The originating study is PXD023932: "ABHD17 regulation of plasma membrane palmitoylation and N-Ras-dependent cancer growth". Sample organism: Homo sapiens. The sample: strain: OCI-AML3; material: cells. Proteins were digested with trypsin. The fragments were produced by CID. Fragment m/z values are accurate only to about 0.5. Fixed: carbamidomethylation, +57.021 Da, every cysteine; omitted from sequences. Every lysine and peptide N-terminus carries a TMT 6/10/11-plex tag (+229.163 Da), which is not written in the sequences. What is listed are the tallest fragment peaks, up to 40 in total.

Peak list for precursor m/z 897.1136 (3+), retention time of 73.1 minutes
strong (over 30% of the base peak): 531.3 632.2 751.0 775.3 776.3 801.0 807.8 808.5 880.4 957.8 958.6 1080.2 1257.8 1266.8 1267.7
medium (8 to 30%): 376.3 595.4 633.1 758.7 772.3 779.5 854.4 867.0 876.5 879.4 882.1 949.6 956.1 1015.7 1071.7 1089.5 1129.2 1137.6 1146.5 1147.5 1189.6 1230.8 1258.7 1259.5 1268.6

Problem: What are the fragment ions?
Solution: 775.3 is b5, 957.8 is y13^2, 1080.2 is y15^2, 531.3 is b3, 751.0 is y11^2, 801.0 is b11^2, 776.3 is b5 M+1, 772.3 is b10^2, 595.4 is b7^2, 1146.5 is y8, 956.1 is b14^2, 779.5 is y4 or y12^2, 1189.6 is b7, 376.3 is y1, 1137.6 is y16^2, 1089.5 is y7, 876.5 is y5-NH3, 1147.5 is y8 M+1, 1015.7 is y14^2

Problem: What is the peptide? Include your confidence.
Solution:
#1 GEDEDKGPPCGPVNCNEK (prob. 99%)

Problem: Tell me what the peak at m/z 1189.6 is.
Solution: The ion at m/z 1189.6 is b7, corresponding to the first 7 residues (GEDEDKG), charge 1+.

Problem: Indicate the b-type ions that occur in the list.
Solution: b3, b5, b7, b10, b11 and b14.